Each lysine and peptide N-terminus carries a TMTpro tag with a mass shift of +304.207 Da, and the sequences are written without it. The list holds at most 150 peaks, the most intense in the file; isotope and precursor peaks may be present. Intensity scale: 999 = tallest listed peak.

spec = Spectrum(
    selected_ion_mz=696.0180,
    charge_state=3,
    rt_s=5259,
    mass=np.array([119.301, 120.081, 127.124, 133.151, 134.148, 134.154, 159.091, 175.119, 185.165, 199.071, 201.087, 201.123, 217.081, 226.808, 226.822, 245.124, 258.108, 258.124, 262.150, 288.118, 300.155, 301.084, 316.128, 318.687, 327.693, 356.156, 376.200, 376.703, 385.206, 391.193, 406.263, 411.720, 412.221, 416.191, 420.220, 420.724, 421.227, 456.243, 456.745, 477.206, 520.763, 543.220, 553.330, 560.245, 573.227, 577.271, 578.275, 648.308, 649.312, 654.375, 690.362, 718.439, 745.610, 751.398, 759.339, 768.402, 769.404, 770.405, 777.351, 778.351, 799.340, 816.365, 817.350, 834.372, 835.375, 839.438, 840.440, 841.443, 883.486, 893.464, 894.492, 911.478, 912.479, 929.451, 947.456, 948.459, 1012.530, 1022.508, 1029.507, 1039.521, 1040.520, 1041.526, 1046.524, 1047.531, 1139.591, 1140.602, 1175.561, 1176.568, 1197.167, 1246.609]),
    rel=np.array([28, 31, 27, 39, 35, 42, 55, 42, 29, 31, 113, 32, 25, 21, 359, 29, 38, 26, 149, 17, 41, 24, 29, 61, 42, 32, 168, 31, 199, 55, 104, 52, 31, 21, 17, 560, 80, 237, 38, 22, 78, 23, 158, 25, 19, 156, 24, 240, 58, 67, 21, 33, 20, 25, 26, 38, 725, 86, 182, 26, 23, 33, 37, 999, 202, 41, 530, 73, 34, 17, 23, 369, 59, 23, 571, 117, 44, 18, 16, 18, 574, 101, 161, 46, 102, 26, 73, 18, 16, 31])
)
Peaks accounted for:
175.119 → y1 +R
262.150 → y2 +S
391.193 → y3 +E
577.271 → y4 +W
648.308 → y5 +A
777.351 → y6 +E
834.372 → y7 +G
947.456 → y8 +I
1046.524 → y9 +V
1175.561 → y10 +E
1246.609 → y11 +A
406.263 → b1 +T
553.330 → b2 +F
654.375 → b3 +T
769.404 → b4 +D
840.440 → b5 +A
911.478 → b6 +A
1040.520 → b7 +E
1139.591 → b8 +V
245.124 → y2-NH3
560.245 → y4-NH3
759.339 → y6-H2O
816.365 → y7-H2O
817.350 → y7-NH3
929.451 → y8-H2O
1029.507 → y9-NH3
751.398 → b4-H2O
893.464 → b6-H2O
1022.508 → b7-H2O
883.486 → a6
1012.530 → a7
199.071 → internal TD-H2O
201.087 → internal AE
217.081 → internal TD
258.108 → internal DAA
258.124 → internal AW
288.118 → internal TDA
300.155 → internal AEV
316.128 → internal WE
120.081 → imm(F)
159.091 → imm(W)
127.124 → reporter ion
133.151 → reporter ion
134.148 → reporter ion
134.154 → reporter ion
578.275 → y4 13C
649.312 → y5 13C
770.405 → b4 13C
778.351 → y6 13C
835.375 → y7 13C
841.443 → b5 13C
912.479 → b6 13C
948.459 → y8 13C
1041.526 → b7 13C
1047.531 → y9 13C
1140.602 → b8 13C
1176.568 → y10 13C
Assignment: TFTDAAEVIGEAWESR
Match confidence: 0.99
Modified residues: only the fixed ones | Intensity explained: 74% | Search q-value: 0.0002 | Measured neutral mass: 2085.032 Da | Residues the ladder does not order: none

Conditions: For digestion, trypsin was used. Source instrument: Orbitrap Fusion Lumos.